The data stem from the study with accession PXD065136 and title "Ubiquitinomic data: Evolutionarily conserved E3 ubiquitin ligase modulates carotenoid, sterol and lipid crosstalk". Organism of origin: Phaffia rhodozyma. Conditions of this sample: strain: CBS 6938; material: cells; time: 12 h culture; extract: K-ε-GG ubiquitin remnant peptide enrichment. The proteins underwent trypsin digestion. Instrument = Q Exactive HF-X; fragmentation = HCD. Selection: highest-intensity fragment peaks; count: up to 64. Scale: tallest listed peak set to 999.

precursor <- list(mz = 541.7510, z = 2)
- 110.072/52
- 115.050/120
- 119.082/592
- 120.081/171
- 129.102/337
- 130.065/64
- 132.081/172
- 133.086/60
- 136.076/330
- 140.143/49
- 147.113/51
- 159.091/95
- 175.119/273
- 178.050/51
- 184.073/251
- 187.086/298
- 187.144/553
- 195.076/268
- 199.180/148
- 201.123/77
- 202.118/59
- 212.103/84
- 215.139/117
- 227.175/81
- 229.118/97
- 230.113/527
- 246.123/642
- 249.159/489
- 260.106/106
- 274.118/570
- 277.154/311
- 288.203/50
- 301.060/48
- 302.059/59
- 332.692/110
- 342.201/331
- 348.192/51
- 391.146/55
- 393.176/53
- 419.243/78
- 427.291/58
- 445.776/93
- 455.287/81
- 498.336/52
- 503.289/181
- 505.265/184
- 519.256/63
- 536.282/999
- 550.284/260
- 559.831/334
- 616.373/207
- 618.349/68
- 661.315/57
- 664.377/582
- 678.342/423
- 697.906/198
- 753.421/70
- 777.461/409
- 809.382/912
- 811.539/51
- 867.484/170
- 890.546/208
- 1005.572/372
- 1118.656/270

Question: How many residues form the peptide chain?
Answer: The peptide has 8 residues.

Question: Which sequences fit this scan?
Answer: SWMQMMLR
Probability correct: 99%

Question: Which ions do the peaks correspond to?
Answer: {"159.091": "imm W", "175.119": "y1", "246.123": "a2", "274.118": "b2", "288.203": "y2", "391.146": "int(MQM)", "419.243": "y3", "550.284": "y4", "661.315": "y5-NH3", "678.342": "y5", "809.382": "y6"}

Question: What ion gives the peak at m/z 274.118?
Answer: You are looking at b2 at m/z 274.118, which corresponds to the first 2 residues (SW), charge 1+.

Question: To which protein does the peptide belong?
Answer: [RNA-polymerase]-subunit kinase (A0A0F7SGX2), residues 107 to 114.